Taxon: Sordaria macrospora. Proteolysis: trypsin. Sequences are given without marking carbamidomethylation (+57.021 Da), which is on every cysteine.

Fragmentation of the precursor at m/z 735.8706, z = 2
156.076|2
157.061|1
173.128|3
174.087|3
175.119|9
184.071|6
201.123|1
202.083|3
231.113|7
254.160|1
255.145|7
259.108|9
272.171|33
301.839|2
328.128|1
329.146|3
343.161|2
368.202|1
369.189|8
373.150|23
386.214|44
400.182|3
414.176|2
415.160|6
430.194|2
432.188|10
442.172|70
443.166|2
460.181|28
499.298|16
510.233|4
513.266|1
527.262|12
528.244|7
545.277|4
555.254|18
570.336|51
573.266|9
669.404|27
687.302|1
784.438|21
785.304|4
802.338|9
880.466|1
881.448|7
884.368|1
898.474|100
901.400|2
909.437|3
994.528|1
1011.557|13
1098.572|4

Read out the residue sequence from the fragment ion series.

A neutral mass of 1469.727 Da follows from the precursor at m/z 735.8706 with charge 2+.

In the y series, reading runs from the C-terminus and begins at water plus a proton (19.018):
y1 175.119: +156.101 = R
y2 272.171: +97.052 = P
y3 386.214: +114.043 = N
y4 499.298: +113.084 = L/I
y5 570.336: +71.038 = A
y6 669.404: +99.068 = V
y8 898.474: +229.070 = a gap that could be D + N
y9 1011.557: +113.083 = L/I
Mass difference, last y ion to MH+: 459.18 = a gap that this step does not resolve

b series, N-terminal end first, starting from the mass of a proton (1.007):
b2 259.108: +258.101 = tentatively E + E
b3 373.150: +114.042 = N
b4 460.181: +87.031 = S
b5 573.266: +113.085 = L/I
b7 802.338: +229.072 = a gap that could be D + N
b8 901.400: +99.062 = V

Reading, N- to C-terminus: (258.101 Da)NSL(229.072 Da)VALNPR (unresolved stretches are given as masses). Read L as L or I.

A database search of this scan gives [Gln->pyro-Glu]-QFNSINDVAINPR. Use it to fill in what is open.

[Gln->pyro-Glu]-QF accounts for the 258.101 gap (calc. 258.100).
ND accounts for the 229.072 gap (calc. 229.070).
The whole peptide comes to 1469.726 Da, against 1469.727 measured.

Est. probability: 0.99
Assigned peaks:
internal SI-CO 173.13
internal NS-CO 174.09
y(1) 175.12
internal NS-H2O 184.07
internal SI 201.12
internal NS 202.08
a(2) 231.11
y(2)-H2O 254.16
y(2)-NH3 255.15
b(2) 259.11
y(2) 272.17
internal NDV 329.15
internal IND 343.16
y(3)-H2O 368.20
y(3)-NH3 369.19
b(3) 373.15
y(3) 386.21
internal NDVA 400.18
internal SIND 430.19
a(4) 432.19
b(4)-H2O 442.17
b(4) 460.18
y(4) 499.30
b(5)-H2O 555.25
y(5) 570.34
b(5) 573.27
y(6) 669.40
b(7)-NH3 785.30
b(7) 802.34
y(8)-H2O 880.47
y(8)-NH3 881.45
y(8) 898.47
b(8) 901.40
y(9)-NH3 994.53
y(9) 1011.56